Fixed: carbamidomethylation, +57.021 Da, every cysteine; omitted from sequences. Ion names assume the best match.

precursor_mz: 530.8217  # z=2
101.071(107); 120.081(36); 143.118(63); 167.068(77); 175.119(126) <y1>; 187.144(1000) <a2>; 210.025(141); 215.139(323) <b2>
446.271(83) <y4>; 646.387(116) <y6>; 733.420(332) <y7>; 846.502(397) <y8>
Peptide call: TLLSSLGITR
Posterior probability: 0.99
Mods: none
Matched intensity: 85%
Taxon: Rattus norvegicus
Residues whose order the peaks leave open: T1-L2, S5-L6, G7-T9

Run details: Biological source: Rattus norvegicus. The digest was prepared with trypsin.